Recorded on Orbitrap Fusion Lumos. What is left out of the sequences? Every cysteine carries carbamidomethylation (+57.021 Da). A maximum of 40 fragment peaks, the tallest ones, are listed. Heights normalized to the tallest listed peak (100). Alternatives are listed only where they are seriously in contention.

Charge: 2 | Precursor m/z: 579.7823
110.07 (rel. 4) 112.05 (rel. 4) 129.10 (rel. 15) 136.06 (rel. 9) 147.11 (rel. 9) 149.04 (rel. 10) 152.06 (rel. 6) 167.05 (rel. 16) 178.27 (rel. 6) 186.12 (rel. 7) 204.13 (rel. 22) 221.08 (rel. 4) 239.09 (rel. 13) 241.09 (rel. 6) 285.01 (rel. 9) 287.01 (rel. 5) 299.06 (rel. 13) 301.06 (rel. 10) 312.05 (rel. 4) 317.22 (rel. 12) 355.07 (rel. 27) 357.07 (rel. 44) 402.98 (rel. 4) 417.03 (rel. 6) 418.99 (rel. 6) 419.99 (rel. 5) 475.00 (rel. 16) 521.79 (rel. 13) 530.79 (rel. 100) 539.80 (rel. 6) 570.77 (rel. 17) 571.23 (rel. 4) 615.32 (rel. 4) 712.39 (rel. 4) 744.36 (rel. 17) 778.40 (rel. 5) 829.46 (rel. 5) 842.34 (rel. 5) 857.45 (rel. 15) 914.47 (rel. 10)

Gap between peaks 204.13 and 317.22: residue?
The separation is 113.09, consistent with leucine or isoleucine (L/I) at residue mass 113.08.

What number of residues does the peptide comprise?
9 residues in total.

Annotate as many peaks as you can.
mz,ion
147.11,y1 +K
204.13,y2 +G
317.22,y3 +I
842.34,b6
129.10,y1-H2O
186.12,y2-H2O
615.32,b5-H3PO4
744.36,b6-H3PO4
857.45,b7-H3PO4
914.47,b8-H3PO4
530.79,precursor-H3PO4^2+
570.77,precursor-H2O^2+

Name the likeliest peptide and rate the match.
ERLS[+79.9663]FEIGK
Assignment confidence: firm

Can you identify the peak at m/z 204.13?
m/z 204.13 corresponds to y2, i.e. the last 2 residues (GK), charge 1+.

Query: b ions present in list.
b6.

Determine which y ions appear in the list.
y1, y2 and y3.

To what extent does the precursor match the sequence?
m/z calculated: 579.7814. Resulting error: +1.6 ppm.